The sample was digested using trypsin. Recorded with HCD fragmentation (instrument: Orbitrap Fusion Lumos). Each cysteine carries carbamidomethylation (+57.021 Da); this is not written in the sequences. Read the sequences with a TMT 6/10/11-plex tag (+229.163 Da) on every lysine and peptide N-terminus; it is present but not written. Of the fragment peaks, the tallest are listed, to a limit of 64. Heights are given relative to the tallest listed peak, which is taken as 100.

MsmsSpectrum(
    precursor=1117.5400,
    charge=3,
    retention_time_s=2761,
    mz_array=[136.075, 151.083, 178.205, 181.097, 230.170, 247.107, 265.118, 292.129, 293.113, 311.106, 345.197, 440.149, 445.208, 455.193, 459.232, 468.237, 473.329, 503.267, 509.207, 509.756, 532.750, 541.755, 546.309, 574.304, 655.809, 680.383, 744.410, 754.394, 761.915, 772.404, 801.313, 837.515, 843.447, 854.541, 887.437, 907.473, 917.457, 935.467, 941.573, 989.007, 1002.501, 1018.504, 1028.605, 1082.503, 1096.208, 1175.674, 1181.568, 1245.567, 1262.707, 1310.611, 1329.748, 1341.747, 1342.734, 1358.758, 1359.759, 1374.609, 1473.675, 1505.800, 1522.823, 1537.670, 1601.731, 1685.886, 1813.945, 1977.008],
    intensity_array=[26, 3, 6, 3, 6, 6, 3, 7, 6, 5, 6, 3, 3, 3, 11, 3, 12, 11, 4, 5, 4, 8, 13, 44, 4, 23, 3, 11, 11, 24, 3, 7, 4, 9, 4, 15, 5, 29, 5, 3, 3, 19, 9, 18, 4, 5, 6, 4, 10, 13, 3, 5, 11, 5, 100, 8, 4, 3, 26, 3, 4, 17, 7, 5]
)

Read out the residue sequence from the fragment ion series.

The precursor ion at m/z 1117.5400 carries charge 3+, so its neutral mass is 3349.598 Da.

y-ion ladder, read starting at the C-terminus, from H2O plus a proton (19.018):
y2 473.329: +454.311 = possibly K(+229.16) + P
y(n) 854.541: +381.212 = an unassigned stretch
y(n) 941.573: +87.032 = S
y(n) 1028.605: +87.032 = S
y(n) 1175.674: +147.069 = F
y(n) 1262.707: +87.033 = S
y(n) 1359.759: +97.052 = P
y(n) 1522.823: +163.064 = Y
y(n) 1685.886: +163.063 = Y
y(n) 1813.945: +128.059 = Q
y(n) 1977.008: +163.063 = Y
Gap between the last y ion and the whole peptide (MH+): 1373.60 = an unassigned stretch

b ladder as read from the N-terminus, with a proton (1.007) as the base:
b1 345.197: +344.190 = D with the terminal +229.16
b3 503.267: +158.070 = possibly A + S, or G + T
b4 574.304: +71.037 = A
b6 772.404: +198.100 = possibly P + T
b7 935.467: +163.063 = Y
b8 1082.503: +147.036 = M(+15.99)
b9 1245.567: +163.064 = Y
b10 1374.609: +129.042 = E
b11 1537.670: +163.061 = Y

Combined: D(158.070 Da)A(198.100 Da)YM[Oxidation]YEYQYYPSFSS(381.212 Da)(454.311 Da). These steps give only the mass of each gap.

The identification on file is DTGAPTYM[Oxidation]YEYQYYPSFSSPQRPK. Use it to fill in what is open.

158.070: TG, 158.069 by calculation
198.100: PT, 198.100 by calculation
381.212: PQR, 381.212 by calculation
454.311: PK[TMT6plex], 454.311 by calculation
The whole peptide comes to 3349.601 Da, against 3349.598 measured.

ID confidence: firm
Assigned peaks: 1359.759 [y_10], 574.304 [b_4], 935.467 [b_7], 136.075 [Y immonium], 1522.823 [y_11], 772.404 [b_6], 680.383 [y_10^2], 1018.504 [b_8-64], 1082.503 [b_8], 1685.886 [y_12], 907.473 [y_13^2], 1310.611 [b_10-64], 546.309 [a_4], 473.329 [y_2], 754.394 [b_6-18], 761.915 [y_11^2], 1342.734 [y_10-17], 503.267 [b_3], 1262.707 [y_9], 854.541 [y_5], 1028.605 [y_7], 1374.609 [b_10], 1813.945 [y_13], 292.129 [int(YQ)], 837.515 [y_5-17], 230.170 [tag ion], 345.197 [b_1], 293.113 [int(YE)], 1181.568 [b_9-64], 247.107 [int(TY-18)], 941.573 [y_6], 1175.674 [y_8], 311.106 [int(YM[Oxidation])], 917.457 [b_7-18], 1977.008 [y_14], 1341.747 [y_10-18], 1601.731 [b_12-64], 1473.675 [b_11-64], 1096.208 [prec-64^3], 843.447 [y_12^2], 509.207 [int(PTYM[Oxidation])], 1245.567 [b_9], 801.313 [int(PTYM[Oxidation]YE)], 744.410 [a_6], 1505.800 [y_11-17], 440.149 [int(M[Oxidation]YE)], 1537.670 [b_11], 455.193 [int(YQY)], 989.007 [y_14^2], 265.118 [int(TY)]